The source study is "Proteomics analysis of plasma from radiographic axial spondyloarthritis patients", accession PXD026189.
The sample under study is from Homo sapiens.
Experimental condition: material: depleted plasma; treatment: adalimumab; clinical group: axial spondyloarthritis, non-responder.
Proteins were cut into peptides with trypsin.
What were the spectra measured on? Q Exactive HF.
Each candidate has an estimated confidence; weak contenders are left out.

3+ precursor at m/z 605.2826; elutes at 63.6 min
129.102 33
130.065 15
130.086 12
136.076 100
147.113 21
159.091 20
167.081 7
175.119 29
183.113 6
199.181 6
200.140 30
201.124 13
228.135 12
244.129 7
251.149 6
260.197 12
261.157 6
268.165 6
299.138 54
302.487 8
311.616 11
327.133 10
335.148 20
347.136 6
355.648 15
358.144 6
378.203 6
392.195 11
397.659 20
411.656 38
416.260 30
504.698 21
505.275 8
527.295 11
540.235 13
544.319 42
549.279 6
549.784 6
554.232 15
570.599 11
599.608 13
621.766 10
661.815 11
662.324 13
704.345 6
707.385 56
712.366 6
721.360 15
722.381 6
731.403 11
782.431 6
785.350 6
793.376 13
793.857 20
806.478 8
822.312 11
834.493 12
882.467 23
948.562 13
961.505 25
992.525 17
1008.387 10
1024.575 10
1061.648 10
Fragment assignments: [(175.12, "y1 +R"), (416.26, "y4 +GAI"), (544.32, "y5 +Q"), (707.39, "y6 +Y"), (992.53, "y8 +WV"), (793.86, "y13²⁺"), (228.14, "b2 +NL"), (822.31, "b7"), (1008.39, "b8 +W"), (527.30, "y5-NH3"), (785.35, "y13-NH3²⁺"), (200.14, "a2"), (599.61, "precursor-NH3³⁺"), (136.08, "imm(Y)"), (159.09, "imm(W)")]
Candidate: NLQNNAEWVYQGAIR with a calcium ion in place of two protons (+37.947 Da); the site is not settled
P(correct): 0.90
Protein match: Apolipoprotein B-100 (APOB, P04114); Position in protein: 4107-4121; Organism: Homo sapiens; Neutral mass: 1812.826 Da